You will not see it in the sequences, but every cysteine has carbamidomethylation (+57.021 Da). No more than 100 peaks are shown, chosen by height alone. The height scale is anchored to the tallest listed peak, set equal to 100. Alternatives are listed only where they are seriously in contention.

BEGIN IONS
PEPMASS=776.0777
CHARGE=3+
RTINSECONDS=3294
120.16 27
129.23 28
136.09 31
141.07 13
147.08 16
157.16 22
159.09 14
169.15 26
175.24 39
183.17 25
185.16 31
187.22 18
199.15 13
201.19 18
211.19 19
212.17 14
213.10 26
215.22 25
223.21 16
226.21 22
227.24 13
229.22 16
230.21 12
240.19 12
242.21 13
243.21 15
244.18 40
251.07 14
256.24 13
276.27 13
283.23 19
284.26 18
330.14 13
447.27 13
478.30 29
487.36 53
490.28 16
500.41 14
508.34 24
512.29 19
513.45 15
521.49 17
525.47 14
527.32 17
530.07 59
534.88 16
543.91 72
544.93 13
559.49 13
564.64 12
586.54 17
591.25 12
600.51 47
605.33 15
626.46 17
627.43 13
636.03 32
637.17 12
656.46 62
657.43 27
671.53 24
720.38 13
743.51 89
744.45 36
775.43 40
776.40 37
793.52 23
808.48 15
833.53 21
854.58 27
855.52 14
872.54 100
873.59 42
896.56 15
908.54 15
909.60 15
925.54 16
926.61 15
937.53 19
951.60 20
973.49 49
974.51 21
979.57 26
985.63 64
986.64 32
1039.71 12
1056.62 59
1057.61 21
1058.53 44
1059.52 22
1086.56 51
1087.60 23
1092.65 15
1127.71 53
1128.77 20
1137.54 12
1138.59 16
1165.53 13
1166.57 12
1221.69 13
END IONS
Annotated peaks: 872.54 y8, 743.51 y7, 543.91 b11 2+, 985.63 y9, 656.46 y6, 1056.62 y10, 1127.71 y11, 487.36 b10 2+, 1086.56 b11, 973.49 b10, 600.51 b12 2+, 873.59 y8 M+1, 175.24 y1, 744.45 y7 M+1, 636.03 b13 2+, 986.64 y9 M+1, 854.58 y8-H2O, 657.43 y6 M+1, 671.53 b14 2+, 1087.60 b11 M+1, 157.16 y1-H2O, 974.51 b10 M+1, 1057.61 y10 M+1, 1128.77 y11 M+1, 223.21 b4 2+, 276.27 y2, 559.49 y5, 564.64 y11 2+
Best hit: ACGREPGSTGLLAAIESPLGITR
Chance of being right: 0.99
PTMs: only the fixed ones; Matched intensity: 45%; Bond coverage: 12 of 22; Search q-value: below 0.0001; Residues the ladder does not order: A1-R4, E5-G10, L19-I21

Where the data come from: Sampled organism(s): Escherichia coli. Clinical Escherichia coli and Klebsiella pneumoniae isolates were profiled by whole genome sequencing, broth microdilution susceptibility testing and shotgun proteomics to see which antimicrobial resistance proteins can be detected by LC-MS/MS and explain resistance to beta-lactams, aminoglycosides and fluoroquinolones. Protein abundances, including porins, were compared between resistant and susceptible isolates. For digestion, trypsin was used. The fragmentation method was HCD, and the measurements were made on Orbitrap Fusion Lumos. Fragments were measured at unit resolution, so match them within 0.5 m/z.